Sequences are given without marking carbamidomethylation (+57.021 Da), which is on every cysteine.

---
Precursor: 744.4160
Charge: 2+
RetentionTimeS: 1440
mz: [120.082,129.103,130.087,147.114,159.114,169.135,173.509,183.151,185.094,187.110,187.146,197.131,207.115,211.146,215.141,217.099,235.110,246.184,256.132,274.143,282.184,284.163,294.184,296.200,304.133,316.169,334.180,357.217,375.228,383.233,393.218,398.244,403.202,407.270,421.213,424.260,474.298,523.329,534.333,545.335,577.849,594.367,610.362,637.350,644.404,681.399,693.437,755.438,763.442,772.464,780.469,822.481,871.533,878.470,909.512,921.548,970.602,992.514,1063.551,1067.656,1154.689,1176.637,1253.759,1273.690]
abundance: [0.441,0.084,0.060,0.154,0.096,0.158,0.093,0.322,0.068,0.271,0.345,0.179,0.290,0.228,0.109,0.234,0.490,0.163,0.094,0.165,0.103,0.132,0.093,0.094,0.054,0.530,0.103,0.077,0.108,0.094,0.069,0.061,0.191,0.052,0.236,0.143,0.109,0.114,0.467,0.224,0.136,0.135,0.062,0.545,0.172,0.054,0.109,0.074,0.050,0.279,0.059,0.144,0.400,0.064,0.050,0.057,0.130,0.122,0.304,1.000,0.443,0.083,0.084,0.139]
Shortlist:
- TLPLANDEVQLFK (99%)
Mods: none
Elemental formula: C68H110N16O21
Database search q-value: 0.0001
Protein's organism: Saccharomyces cerevisiae
Stretches of unproven order: T1-L2, E8-Q10
Explained peaks:
147.114,y1 +K
294.184,y2 +F
407.270,y3 +L
763.442,y6 +EVQ
878.470,y7 +D
992.514,y8 +N
1063.551,y9 +A
1176.637,y10 +L
1273.690,y11 +P
637.350,y11++
215.141,b2 +TL
610.362,b6
129.103,y1-H2O
130.087,y1-NH3
197.131,b2-H2O
187.146,a2
282.184,internal PLA
120.082,F immonium

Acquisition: Sample source (organism): Saccharomyces cerevisiae. Sample details: method: nano C18 LC, Orbitrap Fusion DDA, label-free. Proteolysis: trypsin. Frag. method: HCD.